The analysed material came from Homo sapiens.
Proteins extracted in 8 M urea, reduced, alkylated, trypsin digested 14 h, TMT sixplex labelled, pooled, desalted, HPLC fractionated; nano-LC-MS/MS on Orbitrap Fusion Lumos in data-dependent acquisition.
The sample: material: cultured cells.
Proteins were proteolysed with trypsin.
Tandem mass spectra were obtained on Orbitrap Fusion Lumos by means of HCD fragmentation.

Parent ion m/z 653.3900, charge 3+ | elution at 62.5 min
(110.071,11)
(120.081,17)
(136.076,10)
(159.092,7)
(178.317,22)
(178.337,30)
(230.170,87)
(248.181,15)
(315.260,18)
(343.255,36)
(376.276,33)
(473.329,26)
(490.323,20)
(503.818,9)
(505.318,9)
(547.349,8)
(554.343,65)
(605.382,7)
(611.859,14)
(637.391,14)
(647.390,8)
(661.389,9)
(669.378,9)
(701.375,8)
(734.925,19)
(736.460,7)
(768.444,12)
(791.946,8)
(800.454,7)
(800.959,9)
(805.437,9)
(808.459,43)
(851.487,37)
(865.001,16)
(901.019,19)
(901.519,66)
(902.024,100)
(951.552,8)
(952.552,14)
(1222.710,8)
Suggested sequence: (tmt)-LFFVDTGSK(tmt)EK(tmt), probability 0.99
Precursor error: -0.6 ppm; Backbone bonds with an ion: 8 of 10; Species: Homo sapiens; Observed mass: 1957.148 Da
Explained peaks: y1 376.28, y2 505.32, y5++ 503.82, y6++ 554.34, y7 1222.71, y7++ 611.86, y8++ 661.39, y9++ 734.93, y10++ 808.46, b1 343.26, b2 490.32, b3 637.39, b4 736.46, b5 851.49, b10++ 791.95, a1 315.26, p-H2O+++ 647.39, imm F 120.08, intact tag 230.17